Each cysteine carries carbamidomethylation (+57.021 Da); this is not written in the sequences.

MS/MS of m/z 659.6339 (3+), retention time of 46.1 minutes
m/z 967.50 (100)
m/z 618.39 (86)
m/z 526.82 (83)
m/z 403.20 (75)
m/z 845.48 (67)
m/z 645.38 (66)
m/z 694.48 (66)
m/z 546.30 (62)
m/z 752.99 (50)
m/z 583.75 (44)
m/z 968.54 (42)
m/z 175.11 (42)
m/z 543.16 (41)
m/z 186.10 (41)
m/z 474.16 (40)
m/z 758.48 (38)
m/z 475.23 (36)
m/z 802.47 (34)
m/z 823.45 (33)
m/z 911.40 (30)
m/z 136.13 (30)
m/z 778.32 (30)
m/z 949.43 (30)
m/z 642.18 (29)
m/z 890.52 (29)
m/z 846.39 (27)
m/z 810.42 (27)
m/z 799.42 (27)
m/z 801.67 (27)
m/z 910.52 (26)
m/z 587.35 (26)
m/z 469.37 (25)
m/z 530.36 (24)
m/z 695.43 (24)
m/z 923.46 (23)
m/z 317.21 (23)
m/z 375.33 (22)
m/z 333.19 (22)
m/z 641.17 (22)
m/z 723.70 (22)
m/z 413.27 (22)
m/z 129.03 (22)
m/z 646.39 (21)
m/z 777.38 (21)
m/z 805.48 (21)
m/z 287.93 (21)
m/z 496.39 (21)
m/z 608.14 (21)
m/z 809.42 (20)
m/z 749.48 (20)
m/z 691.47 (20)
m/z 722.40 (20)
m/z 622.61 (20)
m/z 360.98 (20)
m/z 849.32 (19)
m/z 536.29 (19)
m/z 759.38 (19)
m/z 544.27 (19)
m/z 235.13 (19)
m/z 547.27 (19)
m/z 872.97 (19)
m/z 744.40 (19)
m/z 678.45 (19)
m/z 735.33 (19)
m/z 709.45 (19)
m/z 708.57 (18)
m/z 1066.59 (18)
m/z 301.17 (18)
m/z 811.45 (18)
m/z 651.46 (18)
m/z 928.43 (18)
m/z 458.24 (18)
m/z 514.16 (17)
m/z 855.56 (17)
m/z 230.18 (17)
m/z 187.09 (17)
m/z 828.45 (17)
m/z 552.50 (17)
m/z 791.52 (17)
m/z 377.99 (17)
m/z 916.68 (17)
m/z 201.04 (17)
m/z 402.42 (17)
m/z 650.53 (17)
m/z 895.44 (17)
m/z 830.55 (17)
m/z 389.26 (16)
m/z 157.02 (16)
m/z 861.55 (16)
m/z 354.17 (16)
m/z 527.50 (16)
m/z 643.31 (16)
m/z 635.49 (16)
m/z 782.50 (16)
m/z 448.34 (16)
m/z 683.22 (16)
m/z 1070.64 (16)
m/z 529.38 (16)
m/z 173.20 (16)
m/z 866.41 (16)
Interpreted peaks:
| m/z | ion |
|---|---|
| 175.11 | y(1) |
| 186.10 | b(2) |
| 333.19 | b(3) |
| 536.29 | y(4) |
| 694.48 | y(6) |
| 695.43 | y(6) isotope |
| 749.48 | y(14)++ |
| 805.48 | y(7)-H2O |
| 823.45 | y(7) |
| 845.48 | b(16)++ |
| 910.52 | y(8) |
| 911.40 | b(8) |
| 967.50 | y(9) |
| 968.54 | y(9) isotope |
| 1066.59 | y(10) |
Candidate sequences:
1) GQM[Oxidation]FDMQGVGSEGTTFLR, probability 0.50
2) GQMFDM[Oxidation]QGVGSEGTTFLR, probability 0.50
The peaks do not settle the modification site.

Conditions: The sample derives from Arabidopsis thaliana. The sample: treatment: CLE45 peptide; material: roots; dose: 20 nM; time: 3 h treatment; extract: anti-GFP immunoprecipitate, gel lane 15-250 kDa. enzyme=trypsin. Recorded on Orbitrap Fusion. Fragment masses are of low resolution, good to about 0.5 m/z.